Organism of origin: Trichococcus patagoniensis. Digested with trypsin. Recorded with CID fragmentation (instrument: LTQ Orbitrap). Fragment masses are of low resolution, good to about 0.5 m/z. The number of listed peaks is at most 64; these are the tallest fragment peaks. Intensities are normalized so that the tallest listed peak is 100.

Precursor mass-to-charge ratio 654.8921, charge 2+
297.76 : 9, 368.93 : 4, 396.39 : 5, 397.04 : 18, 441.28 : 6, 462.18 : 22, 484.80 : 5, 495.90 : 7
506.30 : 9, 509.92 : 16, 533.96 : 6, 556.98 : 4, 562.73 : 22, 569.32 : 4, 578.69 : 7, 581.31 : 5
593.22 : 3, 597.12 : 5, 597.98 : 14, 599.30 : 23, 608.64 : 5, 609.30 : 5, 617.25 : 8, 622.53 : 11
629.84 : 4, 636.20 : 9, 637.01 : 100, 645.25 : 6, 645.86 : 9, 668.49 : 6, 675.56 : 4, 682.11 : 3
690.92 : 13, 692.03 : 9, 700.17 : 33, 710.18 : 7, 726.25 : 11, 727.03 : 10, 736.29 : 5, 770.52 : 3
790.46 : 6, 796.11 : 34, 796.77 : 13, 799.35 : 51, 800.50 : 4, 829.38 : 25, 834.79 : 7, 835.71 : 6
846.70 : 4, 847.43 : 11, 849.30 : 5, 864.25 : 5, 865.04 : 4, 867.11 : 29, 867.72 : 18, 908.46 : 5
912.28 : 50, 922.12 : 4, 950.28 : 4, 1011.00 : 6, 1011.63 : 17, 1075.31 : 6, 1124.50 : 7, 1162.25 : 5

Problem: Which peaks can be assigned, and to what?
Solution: b4 at 397.04, y4 at 462.18, y9²⁺ at 506.30, y10²⁺ at 562.73, y5 at 599.30, b6 at 609.30, precursor-H2O²⁺ at 645.86, y6 at 700.17, y7 at 799.35, y7 iso1 at 800.50, b8-H2O at 829.38, b8 at 847.43, y8 at 912.28, y9 at 1011.63, y10 at 1124.50

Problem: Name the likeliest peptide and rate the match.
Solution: {"AIIVIVTHPMSK": "high"}

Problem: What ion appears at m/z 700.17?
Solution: That peak, m/z 700.17, is y6: the last 6 residues (THPMSK), charge 1+.

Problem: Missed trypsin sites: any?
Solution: Missed cleavages: none.